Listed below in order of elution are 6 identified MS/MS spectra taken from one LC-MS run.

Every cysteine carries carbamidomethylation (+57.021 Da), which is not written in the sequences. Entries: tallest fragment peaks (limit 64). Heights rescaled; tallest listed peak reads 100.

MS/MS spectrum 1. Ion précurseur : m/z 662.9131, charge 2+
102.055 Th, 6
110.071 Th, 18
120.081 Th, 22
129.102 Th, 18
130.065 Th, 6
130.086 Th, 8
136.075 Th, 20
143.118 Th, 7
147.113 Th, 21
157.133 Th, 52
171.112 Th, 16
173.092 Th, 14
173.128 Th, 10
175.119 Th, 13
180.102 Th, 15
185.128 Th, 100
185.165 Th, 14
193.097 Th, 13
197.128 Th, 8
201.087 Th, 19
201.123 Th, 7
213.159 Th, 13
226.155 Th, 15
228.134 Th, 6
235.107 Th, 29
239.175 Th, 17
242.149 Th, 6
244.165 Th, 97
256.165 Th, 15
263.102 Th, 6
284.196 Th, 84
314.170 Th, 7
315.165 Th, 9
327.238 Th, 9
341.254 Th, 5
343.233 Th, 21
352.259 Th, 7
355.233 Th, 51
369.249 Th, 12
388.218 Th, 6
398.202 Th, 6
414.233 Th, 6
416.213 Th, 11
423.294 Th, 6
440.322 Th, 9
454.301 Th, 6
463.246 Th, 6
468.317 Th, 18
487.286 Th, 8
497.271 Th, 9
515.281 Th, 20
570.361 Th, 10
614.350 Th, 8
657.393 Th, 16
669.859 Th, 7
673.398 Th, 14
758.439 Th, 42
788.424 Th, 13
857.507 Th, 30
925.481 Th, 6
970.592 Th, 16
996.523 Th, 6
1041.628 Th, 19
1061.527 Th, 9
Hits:
1) ALVALVTSGGIVPK [99%]
Mass error: -0.7 ppm | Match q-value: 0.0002 | Observed mass: 1323.812 Da
Fragment ions:
102.055 Th, 6 <?>
110.071 Th, 18 <?>
120.081 Th, 22 <?>
129.102 Th, 18 <y_1-H2O>
130.065 Th, 6 <?>
130.086 Th, 8 <y_1-NH3>
136.075 Th, 20 <?>
143.118 Th, 7 <internal VA-CO>
147.113 Th, 21 <y_1>
157.133 Th, 52 <a_2>
171.112 Th, 16 <internal VA>
173.092 Th, 14 <?>
173.128 Th, 10 <internal VT-CO>
175.119 Th, 13 <?>
180.102 Th, 15 <?>
185.128 Th, 100 <b_2>
185.165 Th, 14 <internal LV-CO>
193.097 Th, 13 <?>
197.128 Th, 8 <internal VP>
201.087 Th, 19 <?>
201.123 Th, 7 <internal VT>
213.159 Th, 13 <internal LV>
226.155 Th, 15 <y_2-H2O>
228.134 Th, 6 <internal GGI>
235.107 Th, 29 <?>
239.175 Th, 17 <?>
242.149 Th, 6 <?>
244.165 Th, 97 <y_2>
256.165 Th, 15 <?>
263.102 Th, 6 <?>
284.196 Th, 84 <b_3>
314.170 Th, 7 <?>
315.165 Th, 9 <internal SGGI>
327.238 Th, 9 <a_4>
341.254 Th, 5 <?>
343.233 Th, 21 <y_3>
352.259 Th, 7 <?>
355.233 Th, 51 <b_4>
369.249 Th, 12 <?>
388.218 Th, 6 <?>
398.202 Th, 6 <?>
414.233 Th, 6 <?>
416.213 Th, 11 <?>
423.294 Th, 6 <?>
440.322 Th, 9 <a_5>
454.301 Th, 6 <?>
463.246 Th, 6 <?>
468.317 Th, 18 <b_5>
487.286 Th, 8 <?>
497.271 Th, 9 <?>
515.281 Th, 20 <?>
570.361 Th, 10 <y_6>
614.350 Th, 8 <?>
657.393 Th, 16 <y_7>
669.859 Th, 7 <?>
673.398 Th, 14 <?>
758.439 Th, 42 <y_8>
788.424 Th, 13 <?>
857.507 Th, 30 <y_9>
925.481 Th, 6 <?>
970.592 Th, 16 <y_10>
996.523 Th, 6 <?>
1041.628 Th, 19 <y_11>
1061.527 Th, 9 <?>

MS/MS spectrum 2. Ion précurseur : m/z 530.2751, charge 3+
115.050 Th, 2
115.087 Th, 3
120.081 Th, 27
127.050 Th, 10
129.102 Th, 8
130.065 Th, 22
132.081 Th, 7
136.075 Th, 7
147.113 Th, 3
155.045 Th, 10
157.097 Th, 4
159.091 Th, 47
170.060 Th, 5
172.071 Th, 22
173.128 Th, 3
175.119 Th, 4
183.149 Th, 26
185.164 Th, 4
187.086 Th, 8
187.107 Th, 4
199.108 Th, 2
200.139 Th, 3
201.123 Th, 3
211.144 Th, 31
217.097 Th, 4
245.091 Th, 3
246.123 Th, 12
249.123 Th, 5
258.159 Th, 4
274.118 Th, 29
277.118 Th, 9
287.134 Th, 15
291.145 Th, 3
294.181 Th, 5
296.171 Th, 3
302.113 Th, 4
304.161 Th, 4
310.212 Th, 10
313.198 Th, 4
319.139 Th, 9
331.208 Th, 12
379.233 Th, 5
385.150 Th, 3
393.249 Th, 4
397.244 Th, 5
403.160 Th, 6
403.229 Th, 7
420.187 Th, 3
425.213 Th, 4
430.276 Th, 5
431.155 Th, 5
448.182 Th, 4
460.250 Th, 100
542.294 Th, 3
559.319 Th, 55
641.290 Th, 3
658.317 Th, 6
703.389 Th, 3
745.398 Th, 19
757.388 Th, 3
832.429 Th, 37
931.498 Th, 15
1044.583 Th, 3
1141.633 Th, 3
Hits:
1) GNFEPLVSWVGVRE [99%]
Mass error: -0.7 ppm | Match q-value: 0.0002 | Observed mass: 1587.803 Da
Fragment ions:
115.050 Th, 2 <?>
115.087 Th, 3 <?>
120.081 Th, 27 <imm(F)>
127.050 Th, 10 <?>
129.102 Th, 8 <internal VG-CO>
130.065 Th, 22 <?>
132.081 Th, 7 <?>
136.075 Th, 7 <?>
147.113 Th, 3 <?>
155.045 Th, 10 <b_2-NH3>
157.097 Th, 4 <internal VG>
159.091 Th, 47 <imm(W)>
170.060 Th, 5 <?>
172.071 Th, 22 <b_2>
173.128 Th, 3 <?>
175.119 Th, 4 <?>
183.149 Th, 26 <internal PL-CO>
185.164 Th, 4 <?>
187.086 Th, 8 <?>
187.107 Th, 4 <internal VS>
199.108 Th, 2 <?>
200.139 Th, 3 <?>
201.123 Th, 3 <?>
211.144 Th, 31 <internal PL>
217.097 Th, 4 <?>
245.091 Th, 3 <?>
246.123 Th, 12 <internal SW-CO>
249.123 Th, 5 <internal FE-CO>
258.159 Th, 4 <?>
274.118 Th, 29 <internal SW>
277.118 Th, 9 <internal FE>
287.134 Th, 15 <y_2-NH3>
291.145 Th, 3 <a_3>
294.181 Th, 5 <?>
296.171 Th, 3 <?>
302.113 Th, 4 <b_3-NH3>
304.161 Th, 4 <y_2>
310.212 Th, 10 <internal PLV>
313.198 Th, 4 <internal GVR>
319.139 Th, 9 <b_3>
331.208 Th, 12 <?>
379.233 Th, 5 <?>
385.150 Th, 3 <?>
393.249 Th, 4 <?>
397.244 Th, 5 <internal PLVS>
403.160 Th, 6 <?>
403.229 Th, 7 <y_3>
420.187 Th, 3 <a_4>
425.213 Th, 4 <?>
430.276 Th, 5 <?>
431.155 Th, 5 <b_4-NH3>
448.182 Th, 4 <b_4>
460.250 Th, 100 <y_4>
542.294 Th, 3 <y_5-NH3>
559.319 Th, 55 <y_5>
641.290 Th, 3 <b_6-NH3>
658.317 Th, 6 <b_6>
703.389 Th, 3 <?>
745.398 Th, 19 <y_6>
757.388 Th, 3 <b_7>
832.429 Th, 37 <y_7>
931.498 Th, 15 <y_8>
1044.583 Th, 3 <y_9>
1141.633 Th, 3 <y_10>

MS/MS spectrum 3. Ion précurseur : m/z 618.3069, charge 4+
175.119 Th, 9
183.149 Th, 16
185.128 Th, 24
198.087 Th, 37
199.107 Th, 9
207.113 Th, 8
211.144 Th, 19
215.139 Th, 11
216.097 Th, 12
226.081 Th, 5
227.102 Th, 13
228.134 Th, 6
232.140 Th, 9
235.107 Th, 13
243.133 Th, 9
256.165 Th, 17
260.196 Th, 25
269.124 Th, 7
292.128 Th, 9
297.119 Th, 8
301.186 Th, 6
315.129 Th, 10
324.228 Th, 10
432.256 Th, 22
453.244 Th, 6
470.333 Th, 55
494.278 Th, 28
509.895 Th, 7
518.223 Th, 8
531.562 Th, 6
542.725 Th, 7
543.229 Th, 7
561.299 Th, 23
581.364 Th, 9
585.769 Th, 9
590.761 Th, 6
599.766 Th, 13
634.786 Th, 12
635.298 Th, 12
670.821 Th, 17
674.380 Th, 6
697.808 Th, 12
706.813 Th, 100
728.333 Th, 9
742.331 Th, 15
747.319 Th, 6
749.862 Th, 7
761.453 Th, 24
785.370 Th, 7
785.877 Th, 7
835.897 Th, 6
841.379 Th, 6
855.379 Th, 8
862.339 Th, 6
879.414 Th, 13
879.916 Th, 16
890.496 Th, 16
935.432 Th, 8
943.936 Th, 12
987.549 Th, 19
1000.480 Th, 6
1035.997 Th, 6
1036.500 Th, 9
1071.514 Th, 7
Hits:
1) ENAVSFLEEHPETLAEIESAVR [90%]
Mass error: -1.6 ppm | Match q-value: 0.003 | Observed mass: 2469.198 Da
Fragment ions:
175.119 Th, 9 <y_1>
183.149 Th, 16 <?>
185.128 Th, 24 <?>
198.087 Th, 37 <?>
199.107 Th, 9 <?>
207.113 Th, 8 <?>
211.144 Th, 19 <?>
215.139 Th, 11 <?>
216.097 Th, 12 <a_2>
226.081 Th, 5 <b_2-H2O>
227.102 Th, 13 <?>
228.134 Th, 6 <?>
232.140 Th, 9 <?>
235.107 Th, 13 <?>
243.133 Th, 9 <?>
256.165 Th, 17 <?>
260.196 Th, 25 <?>
269.124 Th, 7 <?>
292.128 Th, 9 <?>
297.119 Th, 8 <b_3-H2O>
301.186 Th, 6 <?>
315.129 Th, 10 <b_3>
324.228 Th, 10 <?>
432.256 Th, 22 <y_4>
453.244 Th, 6 <?>
470.333 Th, 55 <?>
494.278 Th, 28 <y_9 2+>
509.895 Th, 7 <?>
518.223 Th, 8 <?>
531.562 Th, 6 <?>
542.725 Th, 7 <?>
543.229 Th, 7 <?>
561.299 Th, 23 <y_5>
581.364 Th, 9 <?>
585.769 Th, 9 <?>
590.761 Th, 6 <?>
599.766 Th, 13 <?>
634.786 Th, 12 <?>
635.298 Th, 12 <?>
670.821 Th, 17 <?>
674.380 Th, 6 <y_6>
697.808 Th, 12 <?>
706.813 Th, 100 <?>
728.333 Th, 9 <?>
742.331 Th, 15 <b_13 2+>
747.319 Th, 6 <?>
749.862 Th, 7 <?>
761.453 Th, 24 <?>
785.370 Th, 7 <?>
785.877 Th, 7 <?>
835.897 Th, 6 <?>
841.379 Th, 6 <?>
855.379 Th, 8 <?>
862.339 Th, 6 <?>
879.414 Th, 13 <?>
879.916 Th, 16 <?>
890.496 Th, 16 <?>
935.432 Th, 8 <?>
943.936 Th, 12 <?>
987.549 Th, 19 <y_9>
1000.480 Th, 6 <?>
1035.997 Th, 6 <?>
1036.500 Th, 9 <?>
1071.514 Th, 7 <?>

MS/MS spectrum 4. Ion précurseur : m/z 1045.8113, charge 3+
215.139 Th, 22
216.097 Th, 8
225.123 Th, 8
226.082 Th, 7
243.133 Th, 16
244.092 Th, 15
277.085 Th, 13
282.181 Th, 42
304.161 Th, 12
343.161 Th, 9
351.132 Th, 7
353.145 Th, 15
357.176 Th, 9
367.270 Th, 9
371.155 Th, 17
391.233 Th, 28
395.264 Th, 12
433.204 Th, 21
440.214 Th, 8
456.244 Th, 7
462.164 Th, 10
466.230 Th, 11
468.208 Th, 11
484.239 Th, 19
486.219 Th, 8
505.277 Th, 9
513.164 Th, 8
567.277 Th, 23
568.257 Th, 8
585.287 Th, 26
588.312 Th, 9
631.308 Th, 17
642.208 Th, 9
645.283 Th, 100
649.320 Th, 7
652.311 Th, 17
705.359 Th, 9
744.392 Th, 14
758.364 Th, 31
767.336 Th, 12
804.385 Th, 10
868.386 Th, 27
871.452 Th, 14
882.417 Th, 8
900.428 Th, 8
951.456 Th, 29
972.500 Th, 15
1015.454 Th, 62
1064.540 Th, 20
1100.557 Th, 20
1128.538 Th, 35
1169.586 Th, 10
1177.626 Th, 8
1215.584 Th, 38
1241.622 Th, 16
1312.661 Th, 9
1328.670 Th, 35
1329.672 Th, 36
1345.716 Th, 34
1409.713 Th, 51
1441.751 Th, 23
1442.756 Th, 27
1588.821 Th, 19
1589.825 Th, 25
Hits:
1) ELENVDSLSDYM[Oxidation]EGQPALIFTDM[Oxidation]NPFK [99%]
Mass error: +0.6 ppm | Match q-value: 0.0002 | Observed mass: 3134.412 Da
Fragment ions:
215.139 Th, 22 <a_2>
216.097 Th, 8 <?>
225.123 Th, 8 <b_2-H2O>
226.082 Th, 7 <?>
243.133 Th, 16 <b_2>
244.092 Th, 15 <?>
277.085 Th, 13 <?>
282.181 Th, 42 <internal PAL>
304.161 Th, 12 <?>
343.161 Th, 9 <internal ENV>
351.132 Th, 7 <?>
353.145 Th, 15 <?>
357.176 Th, 9 <internal LEN>
367.270 Th, 9 <?>
371.155 Th, 17 <?>
391.233 Th, 28 <y_3>
395.264 Th, 12 <internal PALI>
433.204 Th, 21 <?>
440.214 Th, 8 <?>
456.244 Th, 7 <internal LENV>
462.164 Th, 10 <internal M[Oxidation]EGQ>
466.230 Th, 11 <?>
468.208 Th, 11 <b_4-H2O>
484.239 Th, 19 <?>
486.219 Th, 8 <b_4>
505.277 Th, 9 <y_4>
513.164 Th, 8 <internal SDYM[Oxidation]>
567.277 Th, 23 <b_5-H2O>
568.257 Th, 8 <b_5-NH3>
585.287 Th, 26 <b_5>
588.312 Th, 9 <y_5-CH4SO>
631.308 Th, 17 <?>
642.208 Th, 9 <?>
645.283 Th, 100 <?>
649.320 Th, 7 <?>
652.311 Th, 17 <y_5>
705.359 Th, 9 <y_12 2+>
744.392 Th, 14 <?>
758.364 Th, 31 <?>
767.336 Th, 12 <y_6>
804.385 Th, 10 <y_7-CH4SO>
868.386 Th, 27 <y_7>
871.452 Th, 14 <?>
882.417 Th, 8 <b_8-H2O>
900.428 Th, 8 <b_8>
951.456 Th, 29 <y_8-CH4SO>
972.500 Th, 15 <?>
1015.454 Th, 62 <y_8>
1064.540 Th, 20 <y_9-CH4SO>
1100.557 Th, 20 <?>
1128.538 Th, 35 <y_9>
1169.586 Th, 10 <?>
1177.626 Th, 8 <y_10-CH4SO>
1215.584 Th, 38 <?>
1241.622 Th, 16 <y_10>
1312.661 Th, 9 <y_11>
1328.670 Th, 35 <?>
1329.672 Th, 36 <?>
1345.716 Th, 34 <y_12-CH4SO>
1409.713 Th, 51 <y_12>
1441.751 Th, 23 <?>
1442.756 Th, 27 <?>
1588.821 Th, 19 <?>
1589.825 Th, 25 <?>

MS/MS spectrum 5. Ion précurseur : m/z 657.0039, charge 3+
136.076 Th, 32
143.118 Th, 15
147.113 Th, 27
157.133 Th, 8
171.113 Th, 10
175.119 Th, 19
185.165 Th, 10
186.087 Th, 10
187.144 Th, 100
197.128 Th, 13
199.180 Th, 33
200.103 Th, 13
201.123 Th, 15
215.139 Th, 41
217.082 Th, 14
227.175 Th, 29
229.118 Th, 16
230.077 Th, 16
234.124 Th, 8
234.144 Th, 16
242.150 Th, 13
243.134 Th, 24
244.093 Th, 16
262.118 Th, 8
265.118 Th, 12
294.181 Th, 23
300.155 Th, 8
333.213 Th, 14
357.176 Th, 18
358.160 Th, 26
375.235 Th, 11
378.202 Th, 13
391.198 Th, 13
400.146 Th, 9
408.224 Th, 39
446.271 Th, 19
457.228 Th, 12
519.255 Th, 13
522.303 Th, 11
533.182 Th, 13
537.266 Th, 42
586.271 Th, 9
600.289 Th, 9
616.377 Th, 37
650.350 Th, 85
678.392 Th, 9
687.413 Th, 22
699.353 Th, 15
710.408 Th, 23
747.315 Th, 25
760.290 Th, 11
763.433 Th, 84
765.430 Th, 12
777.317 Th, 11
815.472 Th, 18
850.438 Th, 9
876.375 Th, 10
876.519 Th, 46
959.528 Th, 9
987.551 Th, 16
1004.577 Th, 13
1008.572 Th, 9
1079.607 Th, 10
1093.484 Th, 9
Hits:
1) TDNAFNNIANAITYIVSK [90%]
Mass error: -2.7 ppm | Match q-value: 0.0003 | Observed mass: 1967.990 Da
Fragment ions:
136.076 Th, 32 <imm(Y)>
143.118 Th, 15 <?>
147.113 Th, 27 <y_1>
157.133 Th, 8 <?>
171.113 Th, 10 <?>
175.119 Th, 19 <?>
185.165 Th, 10 <?>
186.087 Th, 10 <?>
187.144 Th, 100 <?>
197.128 Th, 13 <?>
199.180 Th, 33 <?>
200.103 Th, 13 <?>
201.123 Th, 15 <?>
215.139 Th, 41 <y_4-NH3 2+>
217.082 Th, 14 <b_2>
227.175 Th, 29 <?>
229.118 Th, 16 <?>
230.077 Th, 16 <?>
234.124 Th, 8 <?>
234.144 Th, 16 <y_2>
242.150 Th, 13 <?>
243.134 Th, 24 <?>
244.093 Th, 16 <?>
262.118 Th, 8 <?>
265.118 Th, 12 <?>
294.181 Th, 23 <?>
300.155 Th, 8 <?>
333.213 Th, 14 <y_3>
357.176 Th, 18 <?>
358.160 Th, 26 <?>
375.235 Th, 11 <?>
378.202 Th, 13 <?>
391.198 Th, 13 <?>
400.146 Th, 9 <?>
408.224 Th, 39 <?>
446.271 Th, 19 <?>
457.228 Th, 12 <?>
519.255 Th, 13 <?>
522.303 Th, 11 <?>
533.182 Th, 13 <?>
537.266 Th, 42 <?>
586.271 Th, 9 <?>
600.289 Th, 9 <?>
616.377 Th, 37 <?>
650.350 Th, 85 <?>
678.392 Th, 9 <?>
687.413 Th, 22 <?>
699.353 Th, 15 <?>
710.408 Th, 23 <y_6>
747.315 Th, 25 <?>
760.290 Th, 11 <b_7-NH3>
763.433 Th, 84 <?>
765.430 Th, 12 <?>
777.317 Th, 11 <b_7>
815.472 Th, 18 <?>
850.438 Th, 9 <?>
876.375 Th, 10 <?>
876.519 Th, 46 <y_8-H2O>
959.528 Th, 9 <?>
987.551 Th, 16 <?>
1004.577 Th, 13 <?>
1008.572 Th, 9 <y_9>
1079.607 Th, 10 <y_10>
1093.484 Th, 9 <?>

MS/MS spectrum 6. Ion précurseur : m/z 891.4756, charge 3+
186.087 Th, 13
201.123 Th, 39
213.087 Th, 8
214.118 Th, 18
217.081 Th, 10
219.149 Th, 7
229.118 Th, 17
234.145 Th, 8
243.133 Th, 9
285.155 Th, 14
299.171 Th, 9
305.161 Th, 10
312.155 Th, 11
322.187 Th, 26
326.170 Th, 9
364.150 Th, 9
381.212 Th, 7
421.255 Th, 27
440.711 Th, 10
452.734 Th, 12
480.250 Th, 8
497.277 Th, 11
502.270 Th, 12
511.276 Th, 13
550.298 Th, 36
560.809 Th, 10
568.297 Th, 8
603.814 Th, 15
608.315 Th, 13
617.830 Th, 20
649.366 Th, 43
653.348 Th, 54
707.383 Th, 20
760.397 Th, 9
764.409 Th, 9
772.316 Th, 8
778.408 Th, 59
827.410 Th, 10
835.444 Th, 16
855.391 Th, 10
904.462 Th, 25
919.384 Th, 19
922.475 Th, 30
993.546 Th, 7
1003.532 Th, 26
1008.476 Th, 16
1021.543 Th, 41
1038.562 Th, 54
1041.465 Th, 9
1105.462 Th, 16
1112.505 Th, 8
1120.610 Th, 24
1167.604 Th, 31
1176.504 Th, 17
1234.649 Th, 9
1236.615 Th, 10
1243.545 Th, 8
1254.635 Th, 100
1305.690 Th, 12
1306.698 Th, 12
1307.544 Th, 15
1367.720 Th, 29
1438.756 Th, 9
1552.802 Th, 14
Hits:
1) VSGGLHGVGASVVNALSEFLEVEVFR [99%]
Mass error: +3.0 ppm | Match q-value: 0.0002 | Observed mass: 2671.405 Da
Fragment ions:
186.087 Th, 13 <internal NA>
201.123 Th, 39 <internal LS>
213.087 Th, 8 <?>
214.118 Th, 18 <internal VN>
217.081 Th, 10 <internal SE>
219.149 Th, 7 <?>
229.118 Th, 17 <internal EV>
234.145 Th, 8 <?>
243.133 Th, 9 <internal LE>
285.155 Th, 14 <internal VNA>
299.171 Th, 9 <internal NAL>
305.161 Th, 10 <y_2-NH3>
312.155 Th, 11 <?>
322.187 Th, 26 <y_2>
326.170 Th, 9 <?>
364.150 Th, 9 <internal SEF>
381.212 Th, 7 <?>
421.255 Th, 27 <y_3>
440.711 Th, 10 <?>
452.734 Th, 12 <b_11-H2O 2+>
480.250 Th, 8 <?>
497.277 Th, 11 <?>
502.270 Th, 12 <b_12-H2O 2+>
511.276 Th, 13 <b_12 2+>
550.298 Th, 36 <y_4>
560.809 Th, 10 <b_13 2+>
568.297 Th, 8 <?>
603.814 Th, 15 <?>
608.315 Th, 13 <b_7>
617.830 Th, 20 <b_14 2+>
649.366 Th, 43 <y_5>
653.348 Th, 54 <b_15 2+>
707.383 Th, 20 <b_8>
760.397 Th, 9 <y_6-H2O>
764.409 Th, 9 <b_9>
772.316 Th, 8 <?>
778.408 Th, 59 <y_6>
827.410 Th, 10 <?>
835.444 Th, 16 <b_10>
855.391 Th, 10 <?>
904.462 Th, 25 <b_11-H2O>
919.384 Th, 19 <?>
922.475 Th, 30 <b_11>
993.546 Th, 7 <a_12>
1003.532 Th, 26 <b_12-H2O>
1008.476 Th, 16 <?>
1021.543 Th, 41 <b_12>
1038.562 Th, 54 <y_8>
1041.465 Th, 9 <?>
1105.462 Th, 16 <?>
1112.505 Th, 8 <?>
1120.610 Th, 24 <b_13>
1167.604 Th, 31 <y_9>
1176.504 Th, 17 <?>
1234.649 Th, 9 <b_14>
1236.615 Th, 10 <y_10-H2O>
1243.545 Th, 8 <?>
1254.635 Th, 100 <y_10>
1305.690 Th, 12 <b_15>
1306.698 Th, 12 <b_15 isotope>
1307.544 Th, 15 <?>
1367.720 Th, 29 <y_11>
1438.756 Th, 9 <y_12>
1552.802 Th, 14 <y_13>

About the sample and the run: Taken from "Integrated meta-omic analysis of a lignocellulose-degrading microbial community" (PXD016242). Sample conditions: organism: SEM1b microbial consortium (Ruminiclostridium thermocellum, Coprothermobacter proteolyticus, Methanothermobacter thermautotrophicus and others); material: cells from culture; medium: spruce cellulose medium; time: 18 h. Proteins were proteolysed with trypsin. For these measurements the instrument was Q Exactive and fragmentation was done by HCD.